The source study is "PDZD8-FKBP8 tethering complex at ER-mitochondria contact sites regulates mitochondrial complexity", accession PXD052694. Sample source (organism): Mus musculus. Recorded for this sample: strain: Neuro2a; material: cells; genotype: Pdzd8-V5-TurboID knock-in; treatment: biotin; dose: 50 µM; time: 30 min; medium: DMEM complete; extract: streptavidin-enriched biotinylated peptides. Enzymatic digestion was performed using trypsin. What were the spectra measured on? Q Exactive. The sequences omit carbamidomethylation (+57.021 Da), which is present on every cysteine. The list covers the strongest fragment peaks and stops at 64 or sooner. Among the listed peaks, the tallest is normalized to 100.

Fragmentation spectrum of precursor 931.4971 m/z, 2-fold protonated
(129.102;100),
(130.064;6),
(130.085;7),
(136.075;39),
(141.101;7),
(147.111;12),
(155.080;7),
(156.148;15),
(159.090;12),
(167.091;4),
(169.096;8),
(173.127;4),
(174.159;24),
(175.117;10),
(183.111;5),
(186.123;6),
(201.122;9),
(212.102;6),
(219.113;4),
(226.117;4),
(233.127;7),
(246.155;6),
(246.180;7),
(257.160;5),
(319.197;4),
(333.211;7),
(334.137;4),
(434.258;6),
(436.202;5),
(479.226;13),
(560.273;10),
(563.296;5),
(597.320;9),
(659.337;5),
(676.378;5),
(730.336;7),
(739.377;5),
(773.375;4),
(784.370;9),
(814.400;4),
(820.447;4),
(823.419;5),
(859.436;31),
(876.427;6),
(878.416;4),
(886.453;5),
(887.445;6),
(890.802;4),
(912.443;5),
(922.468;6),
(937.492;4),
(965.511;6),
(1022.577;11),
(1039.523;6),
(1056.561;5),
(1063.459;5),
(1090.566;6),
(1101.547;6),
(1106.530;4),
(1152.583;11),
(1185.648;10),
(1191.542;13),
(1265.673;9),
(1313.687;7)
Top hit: KFCLQYGAALIYTSVK (near certain, 99%)
Protein match: Cytoplasmic dynein 1 light intermediate chain 1 (Dync1li1, Q8R1Q8); Protein positions: 273-288; Organism: Mus musculus
Peak annotations:
y1-H2O 129.102
Y immonium 136.075
y1 147.111
b10 1152.583
y10 1022.577
y11 1185.648
y5 597.320
b11 1265.673
y1-NH3 130.085
y3 333.211
y12 1313.687
y2 246.180
y4 434.258
prec-H2O^2 922.468
b5-H2O 659.337
b3 436.202